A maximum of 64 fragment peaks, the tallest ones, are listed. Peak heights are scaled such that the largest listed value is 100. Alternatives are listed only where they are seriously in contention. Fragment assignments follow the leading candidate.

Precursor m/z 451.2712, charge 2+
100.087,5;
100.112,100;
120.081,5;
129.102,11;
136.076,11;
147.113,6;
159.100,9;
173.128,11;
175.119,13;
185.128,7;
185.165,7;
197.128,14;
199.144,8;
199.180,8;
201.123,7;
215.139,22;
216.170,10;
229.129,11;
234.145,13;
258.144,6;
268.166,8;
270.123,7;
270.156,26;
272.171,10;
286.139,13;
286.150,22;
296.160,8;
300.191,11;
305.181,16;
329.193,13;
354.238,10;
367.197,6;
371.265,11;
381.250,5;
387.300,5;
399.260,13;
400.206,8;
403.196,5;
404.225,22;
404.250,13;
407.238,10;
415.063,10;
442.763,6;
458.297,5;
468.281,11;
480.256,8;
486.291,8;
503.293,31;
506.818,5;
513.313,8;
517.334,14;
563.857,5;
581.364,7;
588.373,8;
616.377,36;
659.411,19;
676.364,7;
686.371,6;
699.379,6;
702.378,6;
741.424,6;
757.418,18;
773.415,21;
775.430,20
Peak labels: 147.11 is y1 +K, 234.15 is y2 +S, 305.18 is y3 +A, 404.25 is y4 +V, 517.33 is y5 +L, 588.37 is y6 +A, 659.41 is y7 +A, 129.10 is y1-H2O, 296.16 is b3-H2O, 367.20 is b4-H2O, 215.14 is a2
Candidate sequences:
  ELAALVASK, 0.99
Mods: none | Molecular formula: C40H72N10O13 | Theoretical neutral mass: 900.5280 Da | Precursor mass error: -0.2 ppm | Bonds covered: 7 of 8 | Source protein: 26S proteasome non-ATPase regulatory subunit 1 homolog (CHLRE_17g727950v5, A0A2K3CQS9) | Organism: Chlamydomonas reinhardtii | Residues the ladder does not order: E1-L2

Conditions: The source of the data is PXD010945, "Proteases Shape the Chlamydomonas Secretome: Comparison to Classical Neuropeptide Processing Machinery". Species of origin: Chlamydomonas reinhardtii. Recorded for this sample: material: soluble secretome of mating gametes; extract: SDS-PAGE gel slice, tryptic digest. Protease used: trypsin. The peptides were measured on Orbitrap Fusion.